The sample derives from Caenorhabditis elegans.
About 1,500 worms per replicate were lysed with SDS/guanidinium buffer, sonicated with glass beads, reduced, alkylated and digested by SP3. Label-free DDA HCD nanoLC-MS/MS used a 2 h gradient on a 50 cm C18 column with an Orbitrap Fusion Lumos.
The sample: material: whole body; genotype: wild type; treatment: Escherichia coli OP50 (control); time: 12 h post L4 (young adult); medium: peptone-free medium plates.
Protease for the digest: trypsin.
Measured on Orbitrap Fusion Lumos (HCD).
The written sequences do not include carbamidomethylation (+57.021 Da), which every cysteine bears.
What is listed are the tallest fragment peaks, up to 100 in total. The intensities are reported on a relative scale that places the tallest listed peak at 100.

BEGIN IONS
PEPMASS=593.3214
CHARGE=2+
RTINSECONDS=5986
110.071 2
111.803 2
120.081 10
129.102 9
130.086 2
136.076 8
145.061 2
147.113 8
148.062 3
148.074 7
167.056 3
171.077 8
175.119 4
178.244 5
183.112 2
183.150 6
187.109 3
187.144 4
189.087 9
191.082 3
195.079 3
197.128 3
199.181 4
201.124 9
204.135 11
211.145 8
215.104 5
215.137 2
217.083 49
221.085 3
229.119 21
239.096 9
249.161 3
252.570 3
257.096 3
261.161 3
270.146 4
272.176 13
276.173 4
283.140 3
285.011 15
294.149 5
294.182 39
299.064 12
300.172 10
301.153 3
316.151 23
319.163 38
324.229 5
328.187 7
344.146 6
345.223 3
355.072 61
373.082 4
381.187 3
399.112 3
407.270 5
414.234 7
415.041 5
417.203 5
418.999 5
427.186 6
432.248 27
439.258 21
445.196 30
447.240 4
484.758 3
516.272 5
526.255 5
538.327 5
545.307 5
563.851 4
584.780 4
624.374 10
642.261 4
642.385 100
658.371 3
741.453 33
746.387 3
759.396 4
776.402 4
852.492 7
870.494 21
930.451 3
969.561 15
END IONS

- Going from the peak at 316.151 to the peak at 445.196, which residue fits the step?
  Peak-to-peak difference 129.045; matches glutamate (E), residue mass 129.043.

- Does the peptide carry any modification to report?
  Yes. The peptide carries the following: deamidation on N9.

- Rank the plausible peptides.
  TDVEVPIIN[Deamidated]GK
Posterior probability: 99%

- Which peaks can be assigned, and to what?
  147.113 y1, 204.135 y2, 319.163 y3, 432.248 y4, 642.385 y6, 741.453 y7, 870.494 y8, 969.561 y9, 217.083 b2, 316.151 b3, 445.196 b4, 129.102 y1-H2O, 130.086 y1-NH3, 187.109 y2-NH3, 301.153 y3-H2O, 414.234 y4-H2O, 852.492 y8-H2O, 427.186 b4-H2O, 526.255 b5-H2O, 189.087 a2, 417.203 a4, 183.150 int. PI-CO, 197.128 int. VP, 201.124 int. VE-CO, 211.145 int. PI, 215.104 int. DV, 229.119 int. VE, 324.229 int. PII, 328.187 int. VEV, 344.146 int. DVE, 439.258 int. EVPI

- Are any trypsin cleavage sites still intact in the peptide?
  No site was missed.